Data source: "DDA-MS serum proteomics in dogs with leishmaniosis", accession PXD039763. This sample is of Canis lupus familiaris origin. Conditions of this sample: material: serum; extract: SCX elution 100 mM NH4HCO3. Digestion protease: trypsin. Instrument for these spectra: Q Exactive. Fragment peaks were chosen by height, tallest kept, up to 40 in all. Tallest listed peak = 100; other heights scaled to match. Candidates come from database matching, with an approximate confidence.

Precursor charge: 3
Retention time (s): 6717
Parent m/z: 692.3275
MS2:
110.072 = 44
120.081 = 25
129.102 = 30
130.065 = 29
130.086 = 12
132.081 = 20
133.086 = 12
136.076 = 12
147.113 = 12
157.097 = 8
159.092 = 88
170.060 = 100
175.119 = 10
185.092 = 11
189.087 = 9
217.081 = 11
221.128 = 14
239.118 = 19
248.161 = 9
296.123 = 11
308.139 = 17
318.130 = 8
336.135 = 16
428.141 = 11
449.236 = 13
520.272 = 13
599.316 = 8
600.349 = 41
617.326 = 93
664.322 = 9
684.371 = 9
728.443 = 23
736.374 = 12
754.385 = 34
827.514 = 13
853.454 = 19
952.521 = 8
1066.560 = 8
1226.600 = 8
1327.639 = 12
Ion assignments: {"y1": 147.113, "y2": 248.161, "y4": 449.236, "y5": 520.272, "y6": 617.326, "y7": 754.385, "y8": 853.454, "y9": 952.521, "y10": 1066.560, "y11": 1226.600, "y12": 1327.639, "y12++": 664.322, "y1-H2O": 129.102, "y1-NH3": 130.086, "y6-H2O": 599.316, "y7-H2O": 736.374, "int PS-CO": 157.097, "int PS": 185.092, "int SE-CO": 189.087, "int SE": 217.081, "int SET": 318.130, "immonium H": 110.072, "immonium F": 120.081, "immonium W": 159.092}
Best hit: WPSETFTC(cam)NVVHPASNTK (prob. 99%)
PTMs: carbamidomethylation on C8
Formula: C91H135N25O29S
Theoretical neutral mass: 2073.9578 Da
Explained intensity: 59%
Bond coverage: 11 of 17
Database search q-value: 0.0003
Neutral mass: 2073.961 Da